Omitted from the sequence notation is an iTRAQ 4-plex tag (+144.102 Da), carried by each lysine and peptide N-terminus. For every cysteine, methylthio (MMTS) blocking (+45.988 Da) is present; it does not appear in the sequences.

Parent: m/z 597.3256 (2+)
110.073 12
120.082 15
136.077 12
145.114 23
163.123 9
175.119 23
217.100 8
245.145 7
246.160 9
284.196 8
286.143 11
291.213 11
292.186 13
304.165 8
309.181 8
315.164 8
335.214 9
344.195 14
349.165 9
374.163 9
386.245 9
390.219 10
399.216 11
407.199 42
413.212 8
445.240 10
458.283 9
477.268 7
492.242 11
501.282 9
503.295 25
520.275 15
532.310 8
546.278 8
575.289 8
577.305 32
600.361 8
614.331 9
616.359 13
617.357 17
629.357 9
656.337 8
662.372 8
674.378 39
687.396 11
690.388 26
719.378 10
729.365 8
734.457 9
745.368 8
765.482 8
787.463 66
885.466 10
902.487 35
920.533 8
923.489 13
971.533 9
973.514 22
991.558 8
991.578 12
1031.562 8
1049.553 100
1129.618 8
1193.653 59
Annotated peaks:
787.463  y7
1193.653  precursor
407.199  b2
674.378  y6
902.487  y8
577.305  b4
690.388  b5
175.119  y1
617.357  y5
120.082  immonium F
885.466  y8-NH3
374.163  y3-NH3
309.181  y5²⁺
284.196  internal-IGL
Candidate sequences: {"FDIGLLSER": "99%"}
Precursor error: -17.3 ppm | Matched intensity: 39% | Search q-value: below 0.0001 | Protein match: Alpha/beta hydrolase (DN052_15380, A0A2W1KBI6) | Residues: 78-86 | Taxon: Acidithiobacillus ferrooxidans | Stretches of unproven order: L6-E8

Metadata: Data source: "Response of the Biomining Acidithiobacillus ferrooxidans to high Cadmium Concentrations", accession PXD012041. The biological material was derived from Acidithiobacillus ferrooxidans ATCC 53993. Sample conditions: strain: ATCC 53993; material: cells; itraq mix: control (114), adapted to 100 mM CdSO4 (115), 60 min shock in 75 mM CdSO4 (116). Enzyme used for proteolysis: trypsin. MS/MS acquired on TripleTOF 5600.